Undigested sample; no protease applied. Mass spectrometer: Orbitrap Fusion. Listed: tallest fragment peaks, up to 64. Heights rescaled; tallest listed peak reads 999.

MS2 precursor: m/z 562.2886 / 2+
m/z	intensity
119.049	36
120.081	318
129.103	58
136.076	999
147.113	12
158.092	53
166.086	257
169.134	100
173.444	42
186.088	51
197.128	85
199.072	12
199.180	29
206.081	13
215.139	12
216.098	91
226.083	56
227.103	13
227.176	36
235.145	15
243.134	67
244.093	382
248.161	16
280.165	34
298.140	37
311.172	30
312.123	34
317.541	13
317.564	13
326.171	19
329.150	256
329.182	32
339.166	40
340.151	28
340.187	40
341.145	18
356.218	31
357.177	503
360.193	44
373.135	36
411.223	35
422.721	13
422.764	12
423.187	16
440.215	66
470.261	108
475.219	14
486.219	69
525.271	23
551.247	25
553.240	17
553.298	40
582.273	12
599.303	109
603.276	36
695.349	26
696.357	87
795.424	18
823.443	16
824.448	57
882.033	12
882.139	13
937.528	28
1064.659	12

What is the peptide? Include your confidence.
NEIIEPVYF
Confidence: 99%
Could also be: none

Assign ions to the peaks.
166.09: y1 | 329.15: y2 | 525.27: y4 | 244.09: b2 | 357.18: b3 | 470.26: b4 | 599.30: b5 | 696.36: b6 | 795.42: b7 | 226.08: b2-H2O | 339.17: b3-H2O | 340.15: b3-NH3 | 582.27: b5-NH3 | 216.10: a2 | 329.18: a3 | 169.13: PV-CO internal | 197.13: PV internal | 199.18: II-CO internal | 215.14: EI-CO internal | 227.10: EP internal | 227.18: II internal | 243.13: EI internal | 326.17: EPV internal | 340.19: IEP internal | 356.22: EII internal | 360.19: PVY internal | 120.08: immonium F | 136.08: immonium Y

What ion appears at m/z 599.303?
Peak m/z 599.303 -> b5: the first 5 residues (NEIIE), charge 1+.

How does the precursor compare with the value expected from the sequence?
The theoretical value, m/z 562.2871, yields a relative error of +2.6 ppm.